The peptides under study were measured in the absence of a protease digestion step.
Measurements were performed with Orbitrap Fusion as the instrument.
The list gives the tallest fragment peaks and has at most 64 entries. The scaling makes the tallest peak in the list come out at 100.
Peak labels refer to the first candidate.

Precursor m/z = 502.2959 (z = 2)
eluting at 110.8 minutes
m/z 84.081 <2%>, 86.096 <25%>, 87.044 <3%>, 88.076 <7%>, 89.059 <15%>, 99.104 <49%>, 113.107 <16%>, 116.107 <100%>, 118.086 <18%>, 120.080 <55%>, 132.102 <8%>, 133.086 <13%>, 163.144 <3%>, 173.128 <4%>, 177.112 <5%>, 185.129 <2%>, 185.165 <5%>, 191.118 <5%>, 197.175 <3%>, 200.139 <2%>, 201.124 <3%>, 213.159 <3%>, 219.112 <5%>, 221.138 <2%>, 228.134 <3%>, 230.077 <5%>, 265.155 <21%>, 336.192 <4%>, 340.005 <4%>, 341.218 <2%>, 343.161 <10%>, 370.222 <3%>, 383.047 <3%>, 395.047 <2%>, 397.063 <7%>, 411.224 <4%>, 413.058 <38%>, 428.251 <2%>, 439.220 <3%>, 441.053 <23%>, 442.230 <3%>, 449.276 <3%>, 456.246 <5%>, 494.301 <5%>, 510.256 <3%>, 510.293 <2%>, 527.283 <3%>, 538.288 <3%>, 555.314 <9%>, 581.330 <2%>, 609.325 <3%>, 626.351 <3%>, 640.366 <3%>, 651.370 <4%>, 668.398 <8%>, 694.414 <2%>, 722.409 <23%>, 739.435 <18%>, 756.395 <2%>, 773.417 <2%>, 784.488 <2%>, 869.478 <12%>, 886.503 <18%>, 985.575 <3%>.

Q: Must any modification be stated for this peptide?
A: No.

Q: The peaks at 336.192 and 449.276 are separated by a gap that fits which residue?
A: Gap of 113.084 observed, consistent with residue mass 113.084 for leucine or isoleucine (L/I).

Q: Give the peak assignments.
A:
y(1): 118.086
y(2): 265.155
y(3): 336.192
y(4): 449.276
b(2): 213.159
b(4): 442.230
b(5): 555.314
b(6): 668.398
b(7): 739.435
b(8): 886.503
y(7)-H2O: 773.417
b(5)-NH3: 538.288
b(6)-NH3: 651.370
b(7)-NH3: 722.409
b(8)-NH3: 869.478
a(2): 185.165
internal NLL: 341.218
internal LDN: 343.161
internal LDNL: 456.246
immonium L/I: 86.096
immonium F: 120.080

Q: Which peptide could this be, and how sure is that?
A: VLDNLLAFV [confident]

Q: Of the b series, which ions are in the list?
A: b2, b4, b5, b6, b7 and b8.